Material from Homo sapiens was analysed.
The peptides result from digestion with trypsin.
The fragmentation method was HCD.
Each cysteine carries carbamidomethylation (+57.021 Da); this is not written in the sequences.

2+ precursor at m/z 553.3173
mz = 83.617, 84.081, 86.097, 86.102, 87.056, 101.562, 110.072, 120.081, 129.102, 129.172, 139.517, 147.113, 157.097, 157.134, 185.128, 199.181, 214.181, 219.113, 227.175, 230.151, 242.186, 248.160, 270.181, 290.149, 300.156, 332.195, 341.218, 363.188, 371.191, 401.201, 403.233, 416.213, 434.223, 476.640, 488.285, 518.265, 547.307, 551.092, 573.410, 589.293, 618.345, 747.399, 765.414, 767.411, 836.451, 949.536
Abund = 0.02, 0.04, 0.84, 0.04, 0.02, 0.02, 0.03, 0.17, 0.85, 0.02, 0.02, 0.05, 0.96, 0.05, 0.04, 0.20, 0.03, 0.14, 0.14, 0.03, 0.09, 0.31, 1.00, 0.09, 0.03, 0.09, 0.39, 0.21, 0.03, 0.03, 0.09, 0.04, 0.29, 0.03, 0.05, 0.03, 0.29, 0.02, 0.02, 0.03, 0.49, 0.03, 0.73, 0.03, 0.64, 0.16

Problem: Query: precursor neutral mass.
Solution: 1104.620 Da [(m/z − 1.00728) × 2].

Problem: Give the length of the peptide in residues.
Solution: 10 residues.

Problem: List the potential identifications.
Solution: [Carbamyl]-LLAFALADTK
Match confidence: 99%
Also possible: nothing close

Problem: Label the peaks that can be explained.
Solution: 84.081 = imm. K-NH3 | 86.097 = imm. L/I | 120.081 = imm. F | 129.102 = a1 | 147.113 = y1 | 157.097 = b1 | 157.134 = internal LA-CO | 185.128 = internal LA | 219.113 = internal AF | 230.151 = y2-H2O | 242.186 = a2 | 248.160 = y2 | 270.181 = b2 | 290.149 = internal AFA | 300.156 = internal LAD | 332.195 = internal LAF | 341.218 = b3 | 363.188 = y3 | 371.191 = internal ALAD | 401.201 = internal LADT | 403.233 = internal LAFA | 416.213 = y4-H2O | 434.223 = y4 | 488.285 = b4 | 547.307 = y5 | 618.345 = y6 | 747.399 = y7-H2O | 765.414 = y7 | 836.451 = y8 | 949.536 = y9

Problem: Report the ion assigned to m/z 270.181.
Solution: The peak at m/z 270.181 is the ion b2, which here means the first 2 residues (LL), charge 1+.

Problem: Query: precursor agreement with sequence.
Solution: m/z (calc) = 553.3162; error = +1.9 ppm.

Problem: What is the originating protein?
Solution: Anaphase-promoting complex subunit 4 (ANAPC4, Q9UJX5), residues 79 to 88.

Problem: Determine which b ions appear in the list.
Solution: b1, b2, b3 and b4.